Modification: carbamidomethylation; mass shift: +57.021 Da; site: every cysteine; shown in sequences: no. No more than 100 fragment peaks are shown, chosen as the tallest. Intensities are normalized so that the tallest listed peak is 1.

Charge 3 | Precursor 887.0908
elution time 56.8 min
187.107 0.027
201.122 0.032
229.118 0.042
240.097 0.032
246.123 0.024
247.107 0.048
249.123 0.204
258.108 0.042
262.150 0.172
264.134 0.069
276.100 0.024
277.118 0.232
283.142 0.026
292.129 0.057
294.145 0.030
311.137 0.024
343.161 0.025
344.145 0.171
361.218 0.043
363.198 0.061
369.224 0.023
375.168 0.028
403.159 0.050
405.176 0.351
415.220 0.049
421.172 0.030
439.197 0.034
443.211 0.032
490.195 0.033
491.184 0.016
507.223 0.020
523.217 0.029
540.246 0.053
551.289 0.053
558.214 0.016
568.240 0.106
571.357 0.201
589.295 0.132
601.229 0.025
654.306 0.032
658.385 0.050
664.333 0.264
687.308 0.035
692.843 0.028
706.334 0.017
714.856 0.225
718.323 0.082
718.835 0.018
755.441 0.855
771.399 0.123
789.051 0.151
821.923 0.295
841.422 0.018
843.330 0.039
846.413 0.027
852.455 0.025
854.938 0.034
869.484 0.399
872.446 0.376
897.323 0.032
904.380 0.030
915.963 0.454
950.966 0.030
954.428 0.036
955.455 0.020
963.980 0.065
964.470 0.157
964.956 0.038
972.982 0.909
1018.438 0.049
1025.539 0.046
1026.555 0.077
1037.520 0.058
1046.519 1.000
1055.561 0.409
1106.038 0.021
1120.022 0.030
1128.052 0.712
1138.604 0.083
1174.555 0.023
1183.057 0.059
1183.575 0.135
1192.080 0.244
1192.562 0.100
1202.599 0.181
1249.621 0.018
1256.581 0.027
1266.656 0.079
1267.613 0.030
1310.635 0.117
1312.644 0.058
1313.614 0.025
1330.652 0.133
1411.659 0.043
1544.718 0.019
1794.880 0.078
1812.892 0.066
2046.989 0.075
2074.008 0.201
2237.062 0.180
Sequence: FEQYFNSTTLTPENLREPETSR [confident, 99%]
Modified residues: none; Molecular formula: C116H175N31O41; Theoretical neutral mass: 2658.2562 Da; Error: -2.1 ppm; Cleavages seen: 14 of 21; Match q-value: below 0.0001; Organism: Sordaria macrospora; Observed mass: 2658.251 Da; Residues the ladder does not order: F1-E2, P12-E13, N14-E17, P18-E19, S21-R22
Peak labels: int(EQ-H2O) at 240.097 | a2 at 249.123 | int(EQ) at 258.108 | y2 at 262.150 | int(QY-CO) at 264.134 | b2 at 277.118 | int(YF-CO) at 283.142 | int(QY) at 292.129 | int(YF) at 311.137 | y3 at 363.198 | int(EQY-H2O) at 403.159 | b3 at 405.176 | int(EQY) at 421.172 | int(QYF) at 439.197 | a4 at 540.246 | y9^2 at 551.289 | b4 at 568.240 | y5 at 589.295 | y11^2 at 664.333 | y12^2 at 714.856 | y13^2 at 771.399 | y14^2 at 821.923 | y15^2 at 872.446 | y16^2 at 915.963 | y17-H2O^2 at 963.980 | y17-NH3^2 at 964.470 | y17^2 at 972.982 | y18-H2O^2 at 1037.520 | y18^2 at 1046.519 | y19^2 at 1128.052 | y20-NH3^2 at 1183.575 | y20^2 at 1192.080 | y11-NH3 at 1310.635 | b12-H2O at 1411.659 | y16-H2O at 1812.892 | y18-H2O at 2074.008

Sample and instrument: The biological material was derived from Sordaria macrospora. The sample: strain: R19027 (wild type); genotype: wild type; genome: PRJNA391581; material: mycelium; time: 7 days; medium: BMM liquid medium; method: trypsin digestion, pH 8. Enzyme: trypsin.